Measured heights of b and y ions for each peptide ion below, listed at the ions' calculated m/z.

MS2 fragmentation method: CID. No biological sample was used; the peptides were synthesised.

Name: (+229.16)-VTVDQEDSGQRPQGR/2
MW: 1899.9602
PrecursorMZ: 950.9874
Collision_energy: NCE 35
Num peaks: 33
329.239 50 b1
360.199 10 y3
430.286 70 b2
443.236 70 y8^2
457.252 140 y4
500.750 30 y9^2
529.355 70 b3
565.271 10 y10^2
613.353 30 y5
629.300 160 y11^2
644.382 989 b4
686.814 20 y12^2
722.865 30 b11^2
736.348 10 y13^2
741.411 10 y6
771.391 10 b12^2
772.440 60 b5
786.872 30 y14^2
798.433 30 y7
835.421 20 b13^2
863.932 210 b14^2
885.465 949 y8
901.483 180 b6
1000.492 90 y9
1016.510 999 b7
1103.542 30 b8
1160.563 20 b9
1257.593 370 y11
1288.622 30 b10
1372.620 20 y12
1444.723 120 b11
1669.834 10 b13
1726.856 30 b14

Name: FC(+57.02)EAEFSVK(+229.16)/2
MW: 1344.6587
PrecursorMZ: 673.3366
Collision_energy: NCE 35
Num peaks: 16
308.106 80 b2
376.276 999 y1
437.149 70 b3
475.344 210 y2
508.186 90 b4
562.376 440 y3
599.802 60 y8^2
637.229 210 b5
709.445 370 y4
784.297 200 b6
838.487 330 y5
871.329 110 b7
909.524 120 y6
970.398 270 b8
1038.567 140 y7
1198.598 10 y8

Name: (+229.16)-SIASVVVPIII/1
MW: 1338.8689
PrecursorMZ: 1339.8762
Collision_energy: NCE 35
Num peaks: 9
430.286 10 b2
501.323 40 b3
588.355 90 b4
687.424 180 b5
786.492 420 b6
885.561 999 b7
982.613 30 b8
1095.698 150 b9
1208.782 180 b10

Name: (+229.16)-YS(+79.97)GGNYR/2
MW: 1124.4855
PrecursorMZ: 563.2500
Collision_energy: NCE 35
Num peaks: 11
175.119 400 y1
338.182 889 y2
393.234 749 b1
452.225 290 y3
509.247 500 y4
566.268 889 y5
617.253 110 b3
674.275 270 b4
733.266 220 y6
788.318 999 b5
951.381 579 b6

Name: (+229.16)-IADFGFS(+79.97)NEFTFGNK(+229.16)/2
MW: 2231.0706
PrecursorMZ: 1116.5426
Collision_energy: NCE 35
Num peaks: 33
343.254 100 b1
376.276 360 y1
414.291 120 b2
490.319 70 y2
529.318 999 b3
536.287 20 y7^2
547.340 190 y3
676.387 190 b4
694.409 230 y4
733.408 210 b5
750.342 30 y10^2
795.456 260 y5
852.387 140 y12^2
880.477 350 b6
909.901 120 y13^2
942.525 460 y6
945.419 180 y14^2
1047.475 310 b7
1071.567 599 y7
1161.518 60 b8
1185.610 440 y8
1290.561 180 b9
1352.609 120 y9
1437.629 60 b10
1499.677 20 y10
1538.677 40 b11
1556.698 100 y11
1685.745 80 b12
1703.767 340 y12
1742.766 50 b13
1818.794 40 y13
1856.809 70 b14
1889.831 80 y14

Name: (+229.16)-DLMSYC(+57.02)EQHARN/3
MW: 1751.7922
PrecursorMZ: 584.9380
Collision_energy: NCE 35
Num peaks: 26
249.133 107 y4^2
289.162 143 y2
313.162 18 y5^2
345.197 143 b1
360.199 464 y3
377.683 36 y6^2
457.698 143 y7^2
458.281 357 b2
497.258 642 y4
539.230 107 y8^2
589.322 357 b3
625.316 339 y5
648.266 71 y10^2
676.354 999 b4
697.308 695 b9^2
704.808 71 y11^2
732.826 357 b10^2
754.359 428 y6
810.877 143 b11^2
839.417 660 b5
914.390 268 y7
999.448 178 b6
1077.453 36 y8
1128.490 178 b7
1164.485 18 y9
1256.549 178 b8

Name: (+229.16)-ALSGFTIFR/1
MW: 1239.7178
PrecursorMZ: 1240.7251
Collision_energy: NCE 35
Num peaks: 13
414.291 120 b2
435.271 20 y3
501.323 140 b3
536.319 20 y4
558.345 190 b4
683.388 30 y5
705.413 470 b5
740.409 80 y6
806.461 859 b6
827.441 60 y7
919.545 839 b7
940.525 50 y8
1066.613 999 b8

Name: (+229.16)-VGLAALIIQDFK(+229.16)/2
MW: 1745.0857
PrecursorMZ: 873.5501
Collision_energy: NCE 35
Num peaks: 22
329.239 110 b1
376.276 160 y1
386.260 130 b2
499.344 300 b3
523.344 929 y2
570.381 360 b4
638.371 220 y3
641.418 539 b5
754.502 999 b6
766.430 340 y4
867.586 50 b7
879.514 210 y5
980.671 340 b8
992.598 509 y6
1105.682 340 y7
1108.729 130 b9
1176.719 350 y8
1223.756 659 b10
1247.756 330 y9
1360.840 50 y10
1370.824 70 b11
1417.862 290 y11

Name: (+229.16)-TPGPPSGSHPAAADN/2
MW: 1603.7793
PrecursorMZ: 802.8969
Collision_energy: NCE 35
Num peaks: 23
248.088 20 y2
331.218 190 b1
390.162 30 y4
485.292 70 b3
524.275 130 b9^2
558.252 410 y6
560.755 10 y12^2
572.801 50 b10^2
582.345 20 b4
608.320 300 b11^2
637.792 40 y14^2
643.838 500 b12^2
679.398 400 b5
695.311 40 y7
736.870 999 b14^2
766.430 50 b6
782.343 30 y8
823.451 30 b7
839.364 20 y9
910.483 140 b8
1047.542 729 b9
1120.502 40 y12
1274.576 200 y14

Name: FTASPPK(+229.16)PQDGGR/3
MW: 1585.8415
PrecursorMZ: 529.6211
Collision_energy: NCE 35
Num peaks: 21
175.119 30 y1
232.140 10 y2
249.123 90 b2
289.162 30 y3
315.154 30 y6^2
320.160 20 b3
404.189 10 y4
407.193 100 b4
479.782 90 b7^2
493.783 20 y7^2
504.245 30 b5
542.309 100 y8^2
590.835 999 y9^2
592.337 50 b9^2
601.298 40 b6
629.300 130 y6
634.351 320 y10^2
649.851 20 b10^2
669.870 789 y11^2
706.872 20 b12^2
720.394 60 y12^2

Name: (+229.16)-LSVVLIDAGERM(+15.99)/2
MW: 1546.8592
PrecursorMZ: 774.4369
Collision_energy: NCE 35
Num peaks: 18
322.154 25 y2
343.254 100 b1
430.286 100 b2
529.355 150 b3
579.255 575 y5
628.423 225 b4
691.914 175 b11^2
694.282 175 y6
807.367 75 y7
854.591 175 b6
920.451 100 y8
969.618 999 b7
1019.519 100 y9
1040.655 50 b8
1097.677 25 b9
1118.587 50 y10
1205.620 100 y11
1226.719 75 b10

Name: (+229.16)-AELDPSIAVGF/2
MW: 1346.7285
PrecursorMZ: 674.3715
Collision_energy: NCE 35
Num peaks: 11
223.108 125 y2
322.176 187 y3
393.213 437 y4
506.297 62 y5
543.334 62 b3
593.329 62 y6
658.361 375 b4
690.382 125 y7
842.446 62 b6
955.530 999 b7
1026.567 812 b8

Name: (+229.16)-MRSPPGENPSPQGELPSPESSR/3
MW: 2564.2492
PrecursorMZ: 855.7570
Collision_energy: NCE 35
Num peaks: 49
331.659 10 y6^2
349.183 70 y3
361.211 20 b1
380.185 20 y7^2
428.239 20 b6^2
436.727 20 y8^2
492.760 170 b7^2
517.312 40 b2
549.782 390 b8^2
575.278 130 y5
593.789 10 y11^2
598.308 160 b9^2
604.344 70 b3
641.824 589 b10^2
642.315 639 y12^2
662.310 60 y6
685.831 20 y13^2
690.351 30 b11^2
734.357 120 y14^2
754.380 250 b12^2
759.363 999 y7
782.891 160 b13^2
791.379 50 y15^2
798.449 10 b5
847.412 230 b14^2
872.447 320 y8
884.411 10 y17^2
903.954 420 b15^2
932.937 10 y18^2
952.480 30 b16^2
981.464 220 y19^2
984.513 140 b7
995.996 110 b17^2
1001.490 90 y9
1024.980 20 y20^2
1058.511 340 y10
1098.556 350 b8
1103.030 30 y21^2
1109.044 110 b19^2
1152.560 20 b20^2
1186.570 80 y11
1195.609 60 b9
1282.641 260 b10
1283.623 759 y12
1370.655 60 y13
1467.707 100 y14
1581.750 40 y15
1693.817 20 b14
1806.901 20 b15